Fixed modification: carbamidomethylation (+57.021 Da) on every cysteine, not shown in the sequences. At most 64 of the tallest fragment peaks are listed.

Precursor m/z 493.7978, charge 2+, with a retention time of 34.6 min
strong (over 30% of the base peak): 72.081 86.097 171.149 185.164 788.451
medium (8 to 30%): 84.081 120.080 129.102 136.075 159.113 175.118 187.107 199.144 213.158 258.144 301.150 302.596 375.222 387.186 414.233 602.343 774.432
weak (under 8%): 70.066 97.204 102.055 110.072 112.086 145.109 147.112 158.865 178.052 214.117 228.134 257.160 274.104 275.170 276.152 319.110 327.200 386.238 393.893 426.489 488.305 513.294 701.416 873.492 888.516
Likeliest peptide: VVSVNLVEK
Estimated probability: 0.99
Modifications: none; Calculated mass: 985.5808 Da; Matched intensity: 77%; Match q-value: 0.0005; Source protein: Protein transport protein SEC31 (ASPBRDRAFT_39048, A0A1L9UYA8); Position in protein: 389-397; Protein's organism: Aspergillus brasiliensis; Neutral mass: 985.581 Da; Order taken from the database: none
Matched peaks: 72.081 [V immonium], 84.081 [K-NH3 immonium], 86.097 [L/I immonium], 102.055 [E immonium], 129.102 [y(1)-H2O], 147.112 [y(1)], 159.113 [VS-CO internal], 171.149 [a(2)], 185.164 [LV-CO internal], 187.107 [VS internal], 199.144 [b(2)], 213.158 [LV internal], 214.117 [VN internal], 228.134 [NL internal], 258.144 [y(2)-H2O], 276.152 [y(2)], 301.150 [SVN internal], 327.200 [VNL internal], 375.222 [y(3)], 414.233 [SVNL internal], 488.305 [y(4)], 602.343 [y(5)], 701.416 [y(6)], 788.451 [y(7)]

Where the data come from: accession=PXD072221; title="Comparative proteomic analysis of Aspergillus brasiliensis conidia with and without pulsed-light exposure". Organism: Aspergillus brasiliensis CBS 101740. Experimental condition: strain: CBS 101740; material: conidia; treatment: untreated control; dose: 0 J/cm2. Peptides were generated by digestion with trypsin. MS used: Q Exactive HF.